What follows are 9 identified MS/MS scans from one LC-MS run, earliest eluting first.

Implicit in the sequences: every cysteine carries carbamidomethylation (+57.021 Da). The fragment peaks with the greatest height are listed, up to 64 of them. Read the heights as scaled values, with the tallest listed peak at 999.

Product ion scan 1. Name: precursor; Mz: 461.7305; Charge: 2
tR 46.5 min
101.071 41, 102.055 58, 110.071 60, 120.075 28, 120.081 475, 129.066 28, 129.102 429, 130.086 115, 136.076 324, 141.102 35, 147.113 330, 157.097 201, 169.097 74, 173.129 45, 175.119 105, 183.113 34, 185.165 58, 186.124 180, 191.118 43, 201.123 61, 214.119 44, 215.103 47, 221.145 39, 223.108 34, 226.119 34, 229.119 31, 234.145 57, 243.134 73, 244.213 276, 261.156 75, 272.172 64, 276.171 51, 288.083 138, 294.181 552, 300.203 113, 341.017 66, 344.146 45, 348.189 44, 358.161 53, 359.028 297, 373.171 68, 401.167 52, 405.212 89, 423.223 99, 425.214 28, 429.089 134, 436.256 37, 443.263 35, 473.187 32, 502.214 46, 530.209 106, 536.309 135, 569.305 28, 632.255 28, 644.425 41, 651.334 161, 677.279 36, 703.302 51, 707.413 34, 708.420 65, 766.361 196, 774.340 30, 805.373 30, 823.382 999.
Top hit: VGDDLEFK
Match confidence: 0.99
Matched intensity: 59% | Backbone bonds with an ion: 7 of 7 | Residues the ladder does not order: none
Fragment annotation: 102.055 (imm. E) | 120.081 (imm. F) | 129.102 (a2) | 130.086 (y1-NH3) | 147.113 (y1) | 157.097 (b2) | 201.123 (internal DL-CO) | 229.119 (internal DL) | 243.134 (internal LE) | 276.171 (y2-H2O) | 288.083 (internal GDD) | 294.181 (y2) | 344.146 (internal DDL) | 358.161 (internal DLE) | 401.167 (internal GDDL) | 405.212 (y3-H2O) | 423.223 (y3) | 473.187 (internal DDLE) | 536.309 (y4) | 651.334 (y5) | 766.361 (y6) | 805.373 (y7-H2O) | 823.382 (y7)

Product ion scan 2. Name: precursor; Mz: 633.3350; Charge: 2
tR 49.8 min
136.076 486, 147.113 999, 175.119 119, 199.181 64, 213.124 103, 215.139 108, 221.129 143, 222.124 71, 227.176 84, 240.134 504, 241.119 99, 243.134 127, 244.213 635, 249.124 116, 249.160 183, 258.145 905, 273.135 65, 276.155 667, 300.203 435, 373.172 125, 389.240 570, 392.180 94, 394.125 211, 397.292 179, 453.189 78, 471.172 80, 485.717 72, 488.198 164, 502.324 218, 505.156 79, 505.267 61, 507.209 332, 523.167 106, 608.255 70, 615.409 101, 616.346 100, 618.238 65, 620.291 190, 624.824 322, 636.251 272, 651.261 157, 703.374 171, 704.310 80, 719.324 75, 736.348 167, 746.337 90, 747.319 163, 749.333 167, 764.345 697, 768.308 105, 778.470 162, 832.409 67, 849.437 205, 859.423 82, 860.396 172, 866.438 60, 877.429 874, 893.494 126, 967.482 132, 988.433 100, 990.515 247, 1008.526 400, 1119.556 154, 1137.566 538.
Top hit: KEDDYLIIEK
Match confidence: 0.99
Matched intensity: 73% | Backbone bonds with an ion: 9 of 9 | Residues the ladder does not order: none
Fragment annotation: 136.076 (imm. Y) | 147.113 (y1) | 199.181 (internal LI-CO) | 215.139 (internal IE-CO) | 227.176 (internal LI) | 240.134 (b2-H2O) | 241.119 (b2-NH3) | 243.134 (internal IE) | 258.145 (b2) | 276.155 (y2) | 373.172 (b3) | 389.240 (y3) | 392.180 (internal DYL) | 394.125 (internal DDY) | 471.172 (b4-NH3) | 488.198 (b4) | 502.324 (y4) | 505.267 (internal DYLI) | 507.209 (internal DDYL) | 523.167 (internal EDDY) | 615.409 (y5) | 624.824 (prec-NH3^2+) | 651.261 (b5) | 736.348 (a6) | 746.337 (b6-H2O) | 747.319 (b6-NH3) | 764.345 (b6) | 778.470 (y6) | 849.437 (a7) | 859.423 (b7-H2O) | 860.396 (b7-NH3) | 877.429 (b7) | 893.494 (y7) | 990.515 (b8) | 1008.526 (y8) | 1119.556 (b9) | 1137.566 (y9)

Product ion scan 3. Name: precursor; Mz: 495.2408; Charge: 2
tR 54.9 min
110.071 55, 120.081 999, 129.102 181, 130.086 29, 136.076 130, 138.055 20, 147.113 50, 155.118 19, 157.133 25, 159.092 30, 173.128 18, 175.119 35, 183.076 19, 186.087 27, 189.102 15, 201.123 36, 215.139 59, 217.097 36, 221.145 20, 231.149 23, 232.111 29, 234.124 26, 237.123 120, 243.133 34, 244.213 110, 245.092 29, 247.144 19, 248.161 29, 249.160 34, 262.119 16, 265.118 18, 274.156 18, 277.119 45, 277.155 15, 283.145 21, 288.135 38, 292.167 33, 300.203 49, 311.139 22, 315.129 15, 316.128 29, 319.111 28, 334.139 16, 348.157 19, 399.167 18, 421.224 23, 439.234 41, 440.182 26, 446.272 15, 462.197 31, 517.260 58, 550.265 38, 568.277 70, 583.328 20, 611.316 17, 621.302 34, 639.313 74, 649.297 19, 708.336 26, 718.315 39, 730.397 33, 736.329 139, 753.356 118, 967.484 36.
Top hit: KYFEANFA
Match confidence: 0.99
Matched intensity: 60% | Backbone bonds with an ion: 5 of 7 | Residues the ladder does not order: K1-Y2, F7-A8
Fragment annotation: 120.081 (imm. F) | 136.076 (imm. Y) | 186.087 (internal AN) | 234.124 (internal NF-CO) | 237.123 (y2) | 262.119 (internal NF) | 274.156 (b2-H2O) | 277.119 (internal FE) | 283.145 (internal YF-CO) | 292.167 (b2) | 311.139 (internal YF) | 315.129 (internal EAN) | 334.139 (y3-NH3) | 348.157 (internal FEA) | 421.224 (b3-H2O) | 439.234 (b3) | 440.182 (internal YFE) | 462.197 (internal FEAN) | 550.265 (b4-H2O) | 568.277 (b4) | 611.316 (a5) | 621.302 (b5-H2O) | 639.313 (b5) | 736.329 (b6-NH3) | 753.356 (b6)

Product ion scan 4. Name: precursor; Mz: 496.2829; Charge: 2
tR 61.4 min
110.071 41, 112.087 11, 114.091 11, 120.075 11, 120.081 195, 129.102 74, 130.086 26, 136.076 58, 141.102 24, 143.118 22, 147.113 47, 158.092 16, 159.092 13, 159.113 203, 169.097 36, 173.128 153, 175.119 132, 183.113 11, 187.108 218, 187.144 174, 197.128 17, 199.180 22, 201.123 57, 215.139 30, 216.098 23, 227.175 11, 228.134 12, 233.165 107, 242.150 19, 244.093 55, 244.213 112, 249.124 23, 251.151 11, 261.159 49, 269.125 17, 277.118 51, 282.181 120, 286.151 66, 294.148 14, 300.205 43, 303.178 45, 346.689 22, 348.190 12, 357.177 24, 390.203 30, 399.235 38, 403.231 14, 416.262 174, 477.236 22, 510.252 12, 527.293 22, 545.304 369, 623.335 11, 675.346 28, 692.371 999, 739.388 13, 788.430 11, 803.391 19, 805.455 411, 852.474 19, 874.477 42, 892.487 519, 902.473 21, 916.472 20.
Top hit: VSIFEIQR
Match confidence: 0.99
Matched intensity: 81% | Backbone bonds with an ion: 7 of 7 | Residues the ladder does not order: none
Fragment annotation: 112.087 (imm. R-NH3) | 120.081 (imm. F) | 158.092 (y1-NH3) | 159.113 (a2) | 169.097 (b2-H2O) | 173.128 (internal SI-CO) | 175.119 (y1) | 183.113 (internal SI-H2O) | 187.108 (b2) | 201.123 (internal SI) | 233.165 (internal IF-CO) | 242.150 (internal IQ) | 249.124 (internal FE-CO) | 261.159 (internal IF) | 277.118 (internal FE) | 282.181 (b3-H2O) | 286.151 (y2-NH3) | 303.178 (y2) | 346.689 (y5^2+) | 348.190 (internal SIF) | 390.203 (internal IFE) | 399.235 (y3-NH3) | 403.231 (y6^2+) | 416.262 (y3) | 477.236 (internal SIFE) | 527.293 (y4-H2O) | 545.304 (y4) | 675.346 (y5-NH3) | 692.371 (y5) | 788.430 (y6-NH3) | 805.455 (y6) | 874.477 (y7-H2O) | 892.487 (y7)

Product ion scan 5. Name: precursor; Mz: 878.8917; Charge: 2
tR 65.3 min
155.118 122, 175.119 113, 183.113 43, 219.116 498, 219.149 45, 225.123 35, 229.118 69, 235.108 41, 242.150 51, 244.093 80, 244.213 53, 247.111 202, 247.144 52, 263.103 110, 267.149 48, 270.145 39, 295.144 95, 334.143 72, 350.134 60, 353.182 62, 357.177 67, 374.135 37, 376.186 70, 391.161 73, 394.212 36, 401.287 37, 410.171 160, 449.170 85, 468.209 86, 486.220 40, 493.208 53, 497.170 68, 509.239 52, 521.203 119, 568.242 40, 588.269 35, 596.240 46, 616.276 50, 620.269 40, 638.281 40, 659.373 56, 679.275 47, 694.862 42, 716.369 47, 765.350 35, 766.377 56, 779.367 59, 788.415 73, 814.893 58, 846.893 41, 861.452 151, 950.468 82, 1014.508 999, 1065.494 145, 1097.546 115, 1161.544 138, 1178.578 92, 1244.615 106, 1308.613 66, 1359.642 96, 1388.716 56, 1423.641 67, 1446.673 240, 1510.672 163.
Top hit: M(+15.99)VSDFM(+15.99)PEEEELLR
Match confidence: 0.99
Matched intensity: 62% | Backbone bonds with an ion: 9 of 13 | Residues the ladder does not order: M1-V2, P7-E8
Fragment annotation: 175.119 (y1) | 183.113 (b2-CH4SO) | 219.116 (a2) | 235.108 (internal DF-CO) | 247.111 (b2) | 263.103 (internal DF) | 270.145 (b3-CH4SO) | 334.143 (b3) | 350.134 (internal SDF) | 374.135 (internal M(+15.99)PE) | 401.287 (y3) | 449.170 (b4) | 497.170 (internal SDFM(+15.99)) | 521.203 (internal FM(+15.99)PE) | 568.242 (a5) | 596.240 (b5) | 659.373 (y5) | 679.275 (b6-CH4SO) | 788.415 (y6) | 846.893 (prec-CH4SO^2+) | 1014.508 (y8) | 1097.546 (y9-CH4SO) | 1161.544 (y9) | 1244.615 (y10-CH4SO) | 1308.613 (y10) | 1359.642 (y11-CH4SO) | 1423.641 (y11) | 1446.673 (y12-CH4SO) | 1510.672 (y12)

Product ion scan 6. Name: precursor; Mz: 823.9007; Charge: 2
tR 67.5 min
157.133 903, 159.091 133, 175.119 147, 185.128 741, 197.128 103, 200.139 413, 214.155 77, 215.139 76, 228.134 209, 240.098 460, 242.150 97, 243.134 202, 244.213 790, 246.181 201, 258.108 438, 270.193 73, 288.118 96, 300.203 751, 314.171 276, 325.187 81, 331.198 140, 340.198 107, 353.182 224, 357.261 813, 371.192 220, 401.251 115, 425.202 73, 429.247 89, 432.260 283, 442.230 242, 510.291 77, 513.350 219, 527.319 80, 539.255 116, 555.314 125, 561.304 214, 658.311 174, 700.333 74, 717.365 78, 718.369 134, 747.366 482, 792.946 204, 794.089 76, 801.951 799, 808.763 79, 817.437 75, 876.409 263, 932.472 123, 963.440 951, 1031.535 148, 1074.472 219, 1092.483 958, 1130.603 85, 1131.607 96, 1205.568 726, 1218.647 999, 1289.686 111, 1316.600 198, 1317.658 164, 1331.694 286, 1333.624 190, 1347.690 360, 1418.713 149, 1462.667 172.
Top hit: ALEQLESEGEEWVK
Match confidence: 0.99
Matched intensity: 53% | Backbone bonds with an ion: 10 of 13 | Residues the ladder does not order: A1-L2, G9-E10, V13-K14
Fragment annotation: 157.133 (a2) | 159.091 (imm. W) | 185.128 (b2) | 214.155 (internal QL-CO) | 215.139 (internal LE-CO) | 240.098 (internal EQ-H2O) | 242.150 (internal QL) | 243.134 (internal LE) | 246.181 (y2) | 258.108 (internal EQ) | 314.171 (b3) | 353.182 (internal LEQ-H2O) | 371.192 (internal LEQ) | 425.202 (b4-NH3) | 432.260 (y3) | 442.230 (b4) | 527.319 (a5) | 555.314 (b5) | 561.304 (y4) | 658.311 (y11-H2O^2+) | 747.366 (y6) | 876.409 (y7) | 963.440 (y8) | 1074.472 (y9-H2O) | 1092.483 (y9) | 1205.568 (y10) | 1316.600 (y11-NH3) | 1333.624 (y11) | 1462.667 (y12)

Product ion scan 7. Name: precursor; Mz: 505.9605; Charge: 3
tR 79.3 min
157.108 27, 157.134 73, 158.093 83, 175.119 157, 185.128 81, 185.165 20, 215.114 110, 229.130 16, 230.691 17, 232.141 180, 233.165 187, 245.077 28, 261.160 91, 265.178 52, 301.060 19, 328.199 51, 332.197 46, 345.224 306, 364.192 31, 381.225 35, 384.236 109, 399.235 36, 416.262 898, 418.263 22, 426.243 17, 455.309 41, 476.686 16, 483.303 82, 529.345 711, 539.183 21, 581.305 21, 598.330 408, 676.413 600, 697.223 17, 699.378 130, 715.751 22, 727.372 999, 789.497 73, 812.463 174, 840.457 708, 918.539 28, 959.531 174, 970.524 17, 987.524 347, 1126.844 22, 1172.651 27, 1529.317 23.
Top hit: RINVDELFIALGR
Match confidence: 0.99
Matched intensity: 96% | Backbone bonds with an ion: 10 of 12 | Residues the ladder does not order: R1-N3
Fragment annotation: 157.108 (y1-H2O) | 157.134 (internal IA-CO) | 158.093 (y1-NH3) | 175.119 (y1) | 185.128 (internal IA) | 215.114 (y2-NH3) | 232.141 (y2) | 233.165 (internal LF-CO) | 245.077 (internal DE) | 261.160 (internal LF) | 265.178 (y5^2+) | 328.199 (y3-NH3) | 332.197 (internal FIA) | 345.224 (y3) | 364.192 (b6^2+) | 384.236 (b3) | 399.235 (y4-NH3) | 416.262 (y4) | 455.309 (a4) | 483.303 (b4) | 529.345 (y5) | 581.305 (b5-NH3) | 598.330 (b5) | 676.413 (y6) | 699.378 (a6) | 727.372 (b6) | 789.497 (y7) | 812.463 (a7) | 840.457 (b7) | 918.539 (y8) | 959.531 (a8) | 987.524 (b8)

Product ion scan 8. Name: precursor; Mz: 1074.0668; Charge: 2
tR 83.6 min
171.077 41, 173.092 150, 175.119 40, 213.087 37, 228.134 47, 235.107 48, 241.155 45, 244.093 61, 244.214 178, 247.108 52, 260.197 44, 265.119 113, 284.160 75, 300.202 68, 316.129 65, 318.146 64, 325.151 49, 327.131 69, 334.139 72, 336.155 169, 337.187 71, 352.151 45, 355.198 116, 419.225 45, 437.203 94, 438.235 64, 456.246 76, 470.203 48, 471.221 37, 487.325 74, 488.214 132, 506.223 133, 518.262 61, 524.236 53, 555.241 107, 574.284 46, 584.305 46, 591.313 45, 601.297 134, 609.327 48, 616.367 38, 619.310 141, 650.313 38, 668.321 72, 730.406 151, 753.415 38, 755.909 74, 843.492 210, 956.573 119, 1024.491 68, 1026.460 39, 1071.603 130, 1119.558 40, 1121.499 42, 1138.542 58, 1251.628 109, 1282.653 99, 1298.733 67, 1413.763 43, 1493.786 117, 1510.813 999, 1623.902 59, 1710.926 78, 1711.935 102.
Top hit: TAYTSLPDNLDILNENILK
Match confidence: 0.99
Matched intensity: 67% | Backbone bonds with an ion: 14 of 18 | Residues the ladder does not order: T1-A2, N9-L10, N16-I17, L18-K19
Fragment annotation: 173.092 (b2) | 213.087 (internal PD) | 228.134 (internal NL) | 235.107 (internal AY) | 244.093 (internal NE) | 247.108 (internal YT-H2O) | 260.197 (y2) | 265.119 (internal YT) | 318.146 (b3-H2O) | 327.131 (internal PDN) | 334.139 (internal YTS-H2O) | 336.155 (b3) | 352.151 (internal YTS) | 437.203 (b4) | 456.246 (internal NLDI) | 471.221 (internal LNEN) | 487.325 (y4) | 506.223 (b5-H2O) | 524.236 (b5) | 555.241 (internal PDNLD) | 616.367 (y5) | 619.310 (b6-H2O) | 668.321 (internal PDNLDI) | 730.406 (y6) | 755.909 (y13^2+) | 843.492 (y7) | 956.573 (y8) | 1071.603 (y9) | 1298.733 (y11) | 1413.763 (y12) | 1493.786 (y13-NH3) | 1510.813 (y13) | 1623.902 (y14) | 1710.926 (y15) | 1711.935 (y15 iso1)

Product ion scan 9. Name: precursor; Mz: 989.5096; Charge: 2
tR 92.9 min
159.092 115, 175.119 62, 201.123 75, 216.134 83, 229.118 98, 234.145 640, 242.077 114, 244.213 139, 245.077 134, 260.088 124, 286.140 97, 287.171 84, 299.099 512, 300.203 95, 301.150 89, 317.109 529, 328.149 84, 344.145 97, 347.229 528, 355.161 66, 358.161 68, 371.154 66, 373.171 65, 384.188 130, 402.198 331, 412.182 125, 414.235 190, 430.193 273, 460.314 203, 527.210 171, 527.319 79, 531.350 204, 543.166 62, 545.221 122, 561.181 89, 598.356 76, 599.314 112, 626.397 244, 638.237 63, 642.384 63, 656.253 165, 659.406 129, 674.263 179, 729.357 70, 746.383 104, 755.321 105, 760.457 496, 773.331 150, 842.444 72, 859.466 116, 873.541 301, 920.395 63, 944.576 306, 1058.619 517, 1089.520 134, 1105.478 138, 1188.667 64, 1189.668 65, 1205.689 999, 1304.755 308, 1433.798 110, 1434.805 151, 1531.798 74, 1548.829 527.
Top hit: DGSGIDEVFNALTQAIISK
Match confidence: 0.99
Matched intensity: 83% | Backbone bonds with an ion: 15 of 18 | Residues the ladder does not order: D1-S3, S18-K19
Fragment annotation: 201.123 (internal IS) | 216.134 (y2-H2O) | 229.118 (internal ID) | 234.145 (y2) | 242.077 (b3-H2O) | 245.077 (internal DE) | 260.088 (b3) | 286.140 (internal GID) | 299.099 (b4-H2O) | 301.150 (internal TQA) | 317.109 (b4) | 344.145 (internal DEV) | 347.229 (y3) | 358.161 (internal IDE) | 373.171 (internal SGID) | 402.198 (a5) | 412.182 (b5-H2O) | 414.235 (internal ALTQ) | 430.193 (b5) | 460.314 (y4) | 527.210 (b6-H2O) | 531.350 (y5) | 545.221 (b6) | 642.384 (y6-NH3) | 656.253 (b7-H2O) | 659.406 (y6) | 674.263 (b7) | 755.321 (b8-H2O) | 760.457 (y7) | 773.331 (b8) | 873.541 (y8) | 920.395 (b9) | 944.576 (y9) | 1058.619 (y10) | 1105.478 (b11) | 1188.667 (y11-NH3) | 1189.668 (y11-NH3 iso1) | 1205.689 (y11) | 1304.755 (y12) | 1433.798 (y13) | 1434.805 (y13 iso1) | 1531.798 (y14-NH3) | 1548.829 (y14)

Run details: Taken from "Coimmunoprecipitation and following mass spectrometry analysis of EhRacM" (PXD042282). Origin (species): Entamoeba histolytica HM-1:IMSS. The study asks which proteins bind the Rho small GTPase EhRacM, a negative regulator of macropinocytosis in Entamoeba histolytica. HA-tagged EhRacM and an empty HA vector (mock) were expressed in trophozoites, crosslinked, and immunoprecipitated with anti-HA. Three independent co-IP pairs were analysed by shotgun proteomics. Recorded for this sample: strain: HM-1:IMSS; material: trophozoites; genotype: empty vector (pEhEx-HA mock); treatment: DSP crosslinking; medium: BIS medium; extract: anti-HA co-immunoprecipitation eluate. Digested with trypsin. Instrument | Orbitrap Fusion Lumos.